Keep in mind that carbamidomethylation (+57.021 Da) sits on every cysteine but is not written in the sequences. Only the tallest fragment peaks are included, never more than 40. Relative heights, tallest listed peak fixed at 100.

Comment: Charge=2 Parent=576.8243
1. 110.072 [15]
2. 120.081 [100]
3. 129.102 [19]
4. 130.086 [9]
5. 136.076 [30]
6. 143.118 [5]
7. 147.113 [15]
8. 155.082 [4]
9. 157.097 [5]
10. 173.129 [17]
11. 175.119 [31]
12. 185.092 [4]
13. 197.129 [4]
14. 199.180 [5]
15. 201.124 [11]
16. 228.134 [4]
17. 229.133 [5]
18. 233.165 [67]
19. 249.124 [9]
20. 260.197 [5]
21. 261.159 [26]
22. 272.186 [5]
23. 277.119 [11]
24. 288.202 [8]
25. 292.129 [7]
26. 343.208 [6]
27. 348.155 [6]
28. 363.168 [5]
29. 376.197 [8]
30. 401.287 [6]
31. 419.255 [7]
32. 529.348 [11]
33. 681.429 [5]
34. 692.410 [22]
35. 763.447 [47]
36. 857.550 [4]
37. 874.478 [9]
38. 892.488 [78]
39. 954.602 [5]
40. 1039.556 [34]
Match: IFEAYQLLR (confident, 99%)
Chemical formula: C55H85N13O14 | Calculated mass: 1151.6339 Da | Precursor error: +0.1 ppm | Explained intensity: 75%
What each peak is:
mz,ion
120.081,imm F
136.076,imm Y
175.119,y1
233.165,a2
249.124,internal-FE-CO
261.159,b2
277.119,internal-FE
288.202,y2
292.129,internal-YQ
348.155,internal-FEA
363.168,internal-AYQ
401.287,y3
529.348,y4
692.410,y5
763.447,y6
874.478,y7-H2O
892.488,y7
1039.556,y8

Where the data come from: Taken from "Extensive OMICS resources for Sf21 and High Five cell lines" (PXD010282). Species in the dataset: Spodoptera frugiperda and Trichoplusia ni. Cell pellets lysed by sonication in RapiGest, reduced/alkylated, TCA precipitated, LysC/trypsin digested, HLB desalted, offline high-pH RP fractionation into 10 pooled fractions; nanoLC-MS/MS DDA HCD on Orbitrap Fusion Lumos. Conditions of this sample: strain: Sf21; material: cells; extract: tryptic peptides, high pH reversed-phase prefractionated; method: MaxQuant Andromeda peak list, HCD FTMS. The proteins underwent trypsin digestion. These are deconvoluted peaks, so an ion of higher charge, the precursor included, can appear at its 1+ m/z.